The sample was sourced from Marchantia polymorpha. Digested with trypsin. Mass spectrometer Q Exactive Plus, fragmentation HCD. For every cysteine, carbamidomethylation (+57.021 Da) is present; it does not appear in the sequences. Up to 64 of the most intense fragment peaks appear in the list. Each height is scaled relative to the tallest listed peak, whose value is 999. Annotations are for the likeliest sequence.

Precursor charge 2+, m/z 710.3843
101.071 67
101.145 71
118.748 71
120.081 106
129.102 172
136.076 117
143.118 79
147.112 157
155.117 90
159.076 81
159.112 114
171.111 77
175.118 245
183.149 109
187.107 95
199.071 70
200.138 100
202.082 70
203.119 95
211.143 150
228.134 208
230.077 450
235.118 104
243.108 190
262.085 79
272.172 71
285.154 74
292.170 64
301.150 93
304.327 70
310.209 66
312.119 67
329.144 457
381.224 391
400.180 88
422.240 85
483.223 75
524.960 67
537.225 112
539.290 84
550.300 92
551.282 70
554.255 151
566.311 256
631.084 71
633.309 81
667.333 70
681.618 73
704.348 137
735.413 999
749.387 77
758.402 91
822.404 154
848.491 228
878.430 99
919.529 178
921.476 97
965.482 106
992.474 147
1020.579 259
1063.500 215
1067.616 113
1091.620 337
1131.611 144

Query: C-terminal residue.
Lysine, K.

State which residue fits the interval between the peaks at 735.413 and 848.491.
Spacing 113.078 -> leucine or isoleucine (L/I), residue mass 113.084.

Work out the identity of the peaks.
{"y1-18": 129.10, "int. VA-28": 143.12, "y1": 147.11, "int. SA": 159.08, "int. VS-28": 159.11, "int. VA": 171.11, "int. LP-28": 183.15, "int. VS": 187.11, "a2": 202.08, "int. LP": 211.14, "b2": 230.08, "int. PH": 235.12, "a3": 301.15, "int. LPV": 310.21, "b3-17": 312.12, "b3": 329.14, "y3": 381.22, "b4": 400.18, "b5-18": 483.22, "y5": 539.29, "b6-18": 554.26, "b7-18": 667.33, "y7": 735.41, "y8": 848.49, "y9": 919.53, "y10": 1020.58, "y11": 1091.62}

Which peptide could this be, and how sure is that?
1) NDVATALPVSAPHK (99%)

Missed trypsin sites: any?
It has none.